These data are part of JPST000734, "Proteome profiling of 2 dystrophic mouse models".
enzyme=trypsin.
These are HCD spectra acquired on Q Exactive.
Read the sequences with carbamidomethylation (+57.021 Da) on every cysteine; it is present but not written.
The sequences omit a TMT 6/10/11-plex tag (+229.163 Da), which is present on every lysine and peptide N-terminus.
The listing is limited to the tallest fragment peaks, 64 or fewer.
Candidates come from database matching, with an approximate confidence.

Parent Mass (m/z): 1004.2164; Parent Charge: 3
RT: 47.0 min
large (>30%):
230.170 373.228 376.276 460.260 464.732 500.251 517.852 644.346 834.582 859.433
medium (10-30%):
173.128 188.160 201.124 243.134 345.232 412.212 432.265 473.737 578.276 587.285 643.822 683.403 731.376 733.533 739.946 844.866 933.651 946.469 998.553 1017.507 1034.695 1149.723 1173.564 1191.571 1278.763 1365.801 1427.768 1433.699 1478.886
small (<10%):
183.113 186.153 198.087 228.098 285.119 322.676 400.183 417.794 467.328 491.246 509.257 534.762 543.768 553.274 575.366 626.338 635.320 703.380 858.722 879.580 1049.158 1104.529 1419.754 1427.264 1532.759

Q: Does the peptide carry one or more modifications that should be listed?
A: Yes (methylation on E1).

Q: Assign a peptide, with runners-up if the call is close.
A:
1. E(me)SPSSQSASSLEVLSEDTVTKK | strong, 90%

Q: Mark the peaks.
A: 173.128 -> int SL-CO, 183.113 -> int SL-H2O, 201.124 -> int SL, 230.170 -> intact tag, 243.134 -> int LE, 345.232 -> a1, 373.228 -> b1, 376.276 -> y1, 400.183 -> int PSSQ, 417.794 -> y3²⁺, 432.265 -> a2, 460.260 -> b2, 467.328 -> y4²⁺, 517.852 -> y5²⁺, 575.366 -> y6²⁺, 626.338 -> b4-H2O, 644.346 -> b4, 683.403 -> y8²⁺, 703.380 -> a5, 731.376 -> b5, 733.533 -> y2, 739.946 -> y9²⁺, 834.582 -> y3, 859.433 -> b6, 933.651 -> y4, 946.469 -> b7, 1017.507 -> b8, 1034.695 -> y5, 1104.529 -> b9, 1149.723 -> y6, 1173.564 -> b10-H2O, 1191.571 -> b10, 1278.763 -> y7, 1365.801 -> y8, 1433.699 -> b12, 1478.886 -> y9, 1532.759 -> b13

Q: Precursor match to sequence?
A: By calculation the m/z is 1004.2182, which means an error of -1.7 ppm.

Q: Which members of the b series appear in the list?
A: b1, b2, b4, b5, b6, b7, b8, b9, b10, b12 and b13.

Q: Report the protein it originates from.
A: Nascent polypeptide-associated complex subunit alpha, muscle-specific form (Naca, P70670), residues 518 to 539.